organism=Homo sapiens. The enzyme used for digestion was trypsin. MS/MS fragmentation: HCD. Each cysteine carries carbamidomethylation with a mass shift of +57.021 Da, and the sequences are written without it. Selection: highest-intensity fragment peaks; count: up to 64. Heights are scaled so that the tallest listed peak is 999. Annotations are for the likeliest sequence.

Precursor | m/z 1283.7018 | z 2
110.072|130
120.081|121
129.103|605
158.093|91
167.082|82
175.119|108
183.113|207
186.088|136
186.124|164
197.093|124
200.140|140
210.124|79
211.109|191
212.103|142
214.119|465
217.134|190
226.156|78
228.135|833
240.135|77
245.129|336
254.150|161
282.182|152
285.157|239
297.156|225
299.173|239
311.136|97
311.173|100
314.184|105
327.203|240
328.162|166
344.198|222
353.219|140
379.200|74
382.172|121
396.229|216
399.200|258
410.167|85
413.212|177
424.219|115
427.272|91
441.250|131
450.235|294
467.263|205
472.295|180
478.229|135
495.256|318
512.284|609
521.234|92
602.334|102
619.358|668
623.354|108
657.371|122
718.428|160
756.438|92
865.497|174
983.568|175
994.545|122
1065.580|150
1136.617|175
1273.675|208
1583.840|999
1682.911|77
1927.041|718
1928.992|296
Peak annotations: 1583.840 = y14+; 228.135 = b2+; 1927.041 = y17+; 619.358 = y5+; 512.284 = b5+; 214.119 = internal NV; 245.129 = internal PF; 495.256 = b5-NH3+; 399.200 = internal NVNA; 327.203 = b3+; 285.157 = internal VNA; 344.198 = internal PFV; 1273.675 = y11+; 211.109 = b2-NH3+; 217.134 = internal PF-CO; 472.295 = internal KPFV; 983.568 = b9+; 1136.617 = y10+; 865.497 = y7+; 328.162 = internal NVN; 186.124 = internal NV-CO; 718.428 = y6+; 1065.580 = y9+; 212.103 = internal PN; 200.140 = a2+; 186.088 = internal NA; 441.250 = b4+; 110.072 = imm. H; 994.545 = y8+; 120.081 = imm. F; 424.219 = b4-NH3+; 175.119 = y1+; 623.354 = b6-NH3+; 314.184 = internal NAK; 602.334 = y5-NH3+; 311.173 = internal VPN; 158.093 = y1-NH3+; 210.124 = b2-H2O+; 226.156 = internal KP; 1682.911 = y15+
Interpretation: LNVNAKPFVPNVHAAEFVPSFLR, probability 99%
Elemental formula: C121H184N32O30 | Theoretical neutral mass: 2565.3856 Da | Precursor error: +1.3 ppm | Share of listed intensity explained: 70% | Bond coverage: 15 of 22 | Stretches of unproven order: L1-N2, P7-F8, P10-V12, P19-L22